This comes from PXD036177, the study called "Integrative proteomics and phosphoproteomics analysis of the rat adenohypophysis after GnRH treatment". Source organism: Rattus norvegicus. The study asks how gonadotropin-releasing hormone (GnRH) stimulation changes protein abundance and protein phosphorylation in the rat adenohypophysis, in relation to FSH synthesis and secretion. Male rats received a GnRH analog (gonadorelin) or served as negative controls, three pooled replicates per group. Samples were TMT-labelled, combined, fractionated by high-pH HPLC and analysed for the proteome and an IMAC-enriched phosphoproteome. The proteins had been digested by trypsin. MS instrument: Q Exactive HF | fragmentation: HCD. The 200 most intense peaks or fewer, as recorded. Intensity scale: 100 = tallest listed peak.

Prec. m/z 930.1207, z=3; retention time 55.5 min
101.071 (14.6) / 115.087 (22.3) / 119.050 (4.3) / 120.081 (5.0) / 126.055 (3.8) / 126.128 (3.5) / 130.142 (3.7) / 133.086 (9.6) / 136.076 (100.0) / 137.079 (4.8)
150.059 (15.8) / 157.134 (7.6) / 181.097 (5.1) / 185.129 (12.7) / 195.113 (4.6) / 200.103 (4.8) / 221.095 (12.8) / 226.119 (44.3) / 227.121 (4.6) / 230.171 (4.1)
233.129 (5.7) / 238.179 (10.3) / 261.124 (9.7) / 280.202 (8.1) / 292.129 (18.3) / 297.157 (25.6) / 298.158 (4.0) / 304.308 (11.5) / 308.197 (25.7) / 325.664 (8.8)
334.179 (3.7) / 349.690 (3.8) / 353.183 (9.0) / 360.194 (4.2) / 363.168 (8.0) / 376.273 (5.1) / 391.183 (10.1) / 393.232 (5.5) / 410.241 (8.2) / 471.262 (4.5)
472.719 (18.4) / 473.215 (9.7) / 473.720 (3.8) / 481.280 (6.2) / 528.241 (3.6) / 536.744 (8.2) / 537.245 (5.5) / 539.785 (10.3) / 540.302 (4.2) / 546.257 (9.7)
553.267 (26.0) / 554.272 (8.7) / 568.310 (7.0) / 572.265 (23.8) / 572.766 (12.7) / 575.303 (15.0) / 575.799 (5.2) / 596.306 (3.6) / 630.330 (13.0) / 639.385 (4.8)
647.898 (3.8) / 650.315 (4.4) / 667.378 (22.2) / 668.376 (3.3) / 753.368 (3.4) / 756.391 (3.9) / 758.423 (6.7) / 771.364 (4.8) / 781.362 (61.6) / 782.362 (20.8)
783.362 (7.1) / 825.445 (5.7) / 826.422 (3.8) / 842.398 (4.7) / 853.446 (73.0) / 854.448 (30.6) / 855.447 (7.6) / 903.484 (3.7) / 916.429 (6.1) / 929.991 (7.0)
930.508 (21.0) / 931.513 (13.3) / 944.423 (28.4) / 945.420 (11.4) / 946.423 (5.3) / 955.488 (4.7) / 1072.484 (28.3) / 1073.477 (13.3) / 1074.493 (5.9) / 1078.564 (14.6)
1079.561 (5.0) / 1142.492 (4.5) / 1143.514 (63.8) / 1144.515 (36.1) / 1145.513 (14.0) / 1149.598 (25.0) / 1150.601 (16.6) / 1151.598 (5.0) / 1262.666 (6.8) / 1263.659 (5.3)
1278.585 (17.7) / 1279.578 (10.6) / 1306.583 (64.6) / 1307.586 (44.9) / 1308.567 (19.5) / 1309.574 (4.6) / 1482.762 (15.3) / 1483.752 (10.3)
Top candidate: [TMT6plex]-YC[Carbamidomethyl]PMYQAYPPLPYVGEPQALAM
ID confidence: almost certain
Alternative assignments: n/a
Elemental formula: C127[13C]4H191N26[15N]O34S3
Share of listed intensity explained: 54%
Backbone bonds with an ion: 12 of 21
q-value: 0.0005
Termini: one end was not made by the enzyme
Residues whose order the peaks leave open: P9-E16, P17-A19
Labelled peaks:
y1	150.059
y2	221.095
y3	334.179
y6	630.330
y14	1482.762
b1	393.232
b2	553.267
b3	650.315
b4	781.362
b5	944.423
b6	1072.484
b7	1143.514
b8	1306.583
a4	753.368
a5	916.429
a8	1278.585
internal-PQA	297.157
internal-PPL	308.197
internal-PYV	360.194
internal-YQA	363.168
internal-PQAL	410.241
internal-YPPL	471.262
internal-PQALA	481.280
internal-PYVGE	546.257
internal-PPLPY	568.310
internal-PPLPYV	667.378
immonium Q	101.071
immonium Y	136.076
intact tag	230.171
reporter	126.128
reporter	130.142
immonium Y 13C	137.079
internal-PQA 13C	298.158
b2 13C	554.272
internal-PPLPYV 13C	668.376
b4 13C	782.362
b4 13C2	783.362
b5 13C	945.420
b5 13C2	946.423
b7 13C	1144.515
b7 13C2	1145.513
a8 13C	1279.578
b8 13C	1307.586
y14 13C	1483.752